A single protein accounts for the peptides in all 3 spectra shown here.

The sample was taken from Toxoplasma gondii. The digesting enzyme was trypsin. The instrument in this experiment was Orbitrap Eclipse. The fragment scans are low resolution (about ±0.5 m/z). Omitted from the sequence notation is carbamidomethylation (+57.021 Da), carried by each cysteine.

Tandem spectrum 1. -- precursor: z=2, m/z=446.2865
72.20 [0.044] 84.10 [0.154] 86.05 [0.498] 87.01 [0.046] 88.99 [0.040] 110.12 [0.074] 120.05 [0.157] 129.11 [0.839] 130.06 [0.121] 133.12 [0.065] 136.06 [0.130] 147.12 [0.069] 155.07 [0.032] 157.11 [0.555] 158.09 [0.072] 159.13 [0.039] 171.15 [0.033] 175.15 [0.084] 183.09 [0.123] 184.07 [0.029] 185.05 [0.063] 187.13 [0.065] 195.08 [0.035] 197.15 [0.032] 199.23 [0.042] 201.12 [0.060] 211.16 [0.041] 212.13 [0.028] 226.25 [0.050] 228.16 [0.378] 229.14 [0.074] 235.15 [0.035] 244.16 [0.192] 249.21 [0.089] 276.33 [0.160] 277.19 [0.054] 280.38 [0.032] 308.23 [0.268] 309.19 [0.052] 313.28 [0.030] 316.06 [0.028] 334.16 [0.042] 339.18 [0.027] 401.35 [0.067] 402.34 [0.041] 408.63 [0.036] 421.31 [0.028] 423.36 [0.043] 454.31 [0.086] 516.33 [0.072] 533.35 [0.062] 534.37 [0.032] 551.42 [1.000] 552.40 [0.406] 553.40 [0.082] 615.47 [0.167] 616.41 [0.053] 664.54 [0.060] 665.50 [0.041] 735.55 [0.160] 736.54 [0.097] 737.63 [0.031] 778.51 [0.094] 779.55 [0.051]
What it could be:
#1 GVALPPLPK (99%)
Annotation:
  147.12 y1 +K
  244.16 y2 +P
  454.31 y4 +PL
  551.42 y5 +P
  276.33 y5++
  664.54 y6 +L
  735.55 y7 +A
  157.11 b2 +GV
  228.16 b3 +A
  226.25 y2-H2O
  533.35 y5-H2O
  129.11 a2
  313.28 a4
  72.20 imm. V
  86.05 imm. L/I
  552.40 y5 13C
  736.54 y7 13C

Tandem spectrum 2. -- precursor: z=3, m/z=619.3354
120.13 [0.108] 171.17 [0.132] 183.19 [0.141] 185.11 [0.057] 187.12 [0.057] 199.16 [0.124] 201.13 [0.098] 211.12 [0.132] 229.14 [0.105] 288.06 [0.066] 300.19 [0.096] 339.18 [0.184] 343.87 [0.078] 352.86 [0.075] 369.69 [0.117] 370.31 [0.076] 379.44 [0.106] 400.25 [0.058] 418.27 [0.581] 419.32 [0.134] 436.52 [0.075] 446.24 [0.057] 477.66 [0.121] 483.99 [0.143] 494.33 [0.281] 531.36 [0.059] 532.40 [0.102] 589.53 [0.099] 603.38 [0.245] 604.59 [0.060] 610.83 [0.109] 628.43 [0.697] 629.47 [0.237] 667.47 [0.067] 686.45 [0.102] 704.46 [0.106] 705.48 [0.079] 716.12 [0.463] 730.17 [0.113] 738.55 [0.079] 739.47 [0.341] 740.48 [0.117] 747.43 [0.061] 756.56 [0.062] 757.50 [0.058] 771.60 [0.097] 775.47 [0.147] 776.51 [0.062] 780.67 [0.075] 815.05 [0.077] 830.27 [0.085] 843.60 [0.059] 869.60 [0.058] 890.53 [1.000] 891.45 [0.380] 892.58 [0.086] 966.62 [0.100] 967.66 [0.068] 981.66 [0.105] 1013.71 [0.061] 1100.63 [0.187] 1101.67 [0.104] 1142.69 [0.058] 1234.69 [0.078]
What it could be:
#1 RLDFATADPLQPLPSSK (99%)
Annotation:
  418.27 y4
  531.36 y5 +L
  628.43 y6 +P
  756.56 y7 +Q
  869.60 y8 +L
  966.62 y9 +P
  483.99 y9++
  603.38 b5
  704.46 b6 +T
  352.86 b6++
  775.47 b7 +A
  890.53 b8 +D
  494.33 b9++ +P
  1100.63 b10 +L
  400.25 y4-H2O
  738.55 y7-H2O
  739.47 y7-NH3
  686.45 b6-H2O
  747.43 a7
  532.40 b4 or y10-H2O++
  120.13 imm. F
  419.32 y4 13C
  629.47 y6 13C
  740.48 y7-NH3 13C
  776.51 b7 13C
  891.45 b8 13C
  967.66 y9 13C
  1101.67 b10 13C

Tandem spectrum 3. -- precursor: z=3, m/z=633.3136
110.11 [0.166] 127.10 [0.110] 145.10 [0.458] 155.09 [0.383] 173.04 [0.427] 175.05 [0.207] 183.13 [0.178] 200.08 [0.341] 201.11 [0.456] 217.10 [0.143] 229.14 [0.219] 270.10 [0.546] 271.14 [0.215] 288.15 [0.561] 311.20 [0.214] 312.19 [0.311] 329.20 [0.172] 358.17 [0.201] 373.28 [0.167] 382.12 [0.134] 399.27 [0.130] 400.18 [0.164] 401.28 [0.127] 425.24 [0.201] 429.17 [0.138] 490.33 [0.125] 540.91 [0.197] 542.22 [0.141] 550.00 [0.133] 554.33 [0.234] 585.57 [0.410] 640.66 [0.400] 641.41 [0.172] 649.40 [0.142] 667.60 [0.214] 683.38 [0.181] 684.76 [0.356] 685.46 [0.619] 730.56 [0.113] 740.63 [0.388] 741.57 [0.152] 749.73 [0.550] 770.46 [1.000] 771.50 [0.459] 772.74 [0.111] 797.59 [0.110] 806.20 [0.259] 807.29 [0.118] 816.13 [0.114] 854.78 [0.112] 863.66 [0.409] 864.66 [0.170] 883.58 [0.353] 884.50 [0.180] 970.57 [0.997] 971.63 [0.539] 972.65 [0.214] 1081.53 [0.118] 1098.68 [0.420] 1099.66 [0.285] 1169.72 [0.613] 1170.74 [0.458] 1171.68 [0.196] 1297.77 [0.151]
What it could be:
#1 ATDLEAQAQSLSEELHR (99%)
Annotation:
  175.05 y1 +R
  312.19 y2 +H
  425.24 y3 +L
  554.33 y4 +E
  683.38 y5 +E
  770.46 y6 +S
  883.58 y7 +L
  970.57 y8 +S
  1098.68 y9 +Q
  550.00 y9++
  1169.72 y10 +A
  585.57 y10++
  1297.77 y11 +Q
  649.40 y11++
  684.76 y12++ +A
  749.73 y13++ +E
  806.20 y14++ +L
  863.66 y15++ +D
  173.04 b2 +AT
  288.15 b3 +D
  540.91 y9-H2O++
  155.09 b2-H2O
  270.10 b3-H2O
  145.10 a2
  373.28 a4
  110.11 imm. H
  771.50 y6 13C
  884.50 y7 13C
  971.63 y8 13C
  1099.66 y9 13C
  1170.74 y10 13C

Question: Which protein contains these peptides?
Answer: Uncharacterized protein (TGME49_313480, S8ERD7).

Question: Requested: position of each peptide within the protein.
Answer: ATDLEAQAQSLSEELHR (257-273), GVALPPLPK (471-479), RLDFATADPLQPLPSSK (662-678).

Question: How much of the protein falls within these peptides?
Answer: Of the 1381 residues in the protein, the peptides cover 43, or 3%.